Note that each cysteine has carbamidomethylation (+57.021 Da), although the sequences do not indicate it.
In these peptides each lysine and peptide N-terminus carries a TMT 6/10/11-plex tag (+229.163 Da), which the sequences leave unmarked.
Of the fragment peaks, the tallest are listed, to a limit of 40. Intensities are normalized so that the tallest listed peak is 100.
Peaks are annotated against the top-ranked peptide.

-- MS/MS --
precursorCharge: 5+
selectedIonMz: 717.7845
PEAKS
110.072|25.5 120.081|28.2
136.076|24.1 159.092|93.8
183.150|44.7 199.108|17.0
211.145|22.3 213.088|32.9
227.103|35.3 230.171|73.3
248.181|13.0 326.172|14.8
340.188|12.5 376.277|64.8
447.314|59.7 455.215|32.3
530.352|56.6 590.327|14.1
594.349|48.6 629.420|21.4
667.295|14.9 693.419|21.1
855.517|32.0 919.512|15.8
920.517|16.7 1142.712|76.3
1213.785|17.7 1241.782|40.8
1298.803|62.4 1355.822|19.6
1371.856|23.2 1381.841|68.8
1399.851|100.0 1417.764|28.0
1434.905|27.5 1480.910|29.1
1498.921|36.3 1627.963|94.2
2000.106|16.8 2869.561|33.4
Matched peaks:
mz,ion
376.277,y(1) +K
447.314,y(2) +A
594.349,y(3) +M(ox)
693.419,y(4) +V
919.512,y(6) +PE
1142.712,b(6)
1241.782,b(7) +V
1298.803,b(8) +G
1399.851,b(9) +T
1498.921,b(10) +V
1627.963,b(11) +E
2000.106,b(14) +WAD
530.352,y(3)-CH4SO
629.420,y(4)-CH4SO
855.517,y(6)-CH4SO
1381.841,b(9)-H2O
1480.910,b(10)-H2O
1213.785,a(7)
1371.856,a(9)
183.150,internal PI-CO
199.108,internal PE-CO
211.145,internal PI
213.088,internal DP
227.103,internal PE
326.172,internal DPI
340.188,internal PIE
455.215,internal DPIE
667.295,internal PIEDPD
159.092,immonium W
230.171,whole tag
920.517,y(6) M+1
Plausible peptides:
* VKVWGNVGTVEWADPIEDPDPEVM(ox)AK - 90%
Modified residues: oxidation on M24; Theoretical neutral mass: 3583.8841 Da; Share of listed intensity explained: 86%; Bond coverage: 12 of 25; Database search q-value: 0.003; Source protein: Heterogeneous nuclear ribonucleoprotein Q (SYNCRIP, O60506); Observed mass: 3583.886 Da; Order not fixed by the main ion series: V1-N6, W12-D14, P15-D20, P21-E22

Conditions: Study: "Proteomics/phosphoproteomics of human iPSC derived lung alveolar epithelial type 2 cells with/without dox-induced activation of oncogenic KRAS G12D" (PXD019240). Sample from Homo sapiens. Sample conditions: strain: iPSC line with NKX2-1 GFP and SFTPC tdTomato reporters; material: iPSC-derived alveolar epithelial type 2 cells; genotype: doxycycline-inducible KRAS G12D in AAVS1; extract: whole proteome; tmt mix: doxycycline vs vehicle. Peptides were produced with trypsin as the protease. Instrument for these spectra: Q Exactive HF-X. These are deconvoluted peaks, so an ion of higher charge, the precursor included, can appear at its 1+ m/z.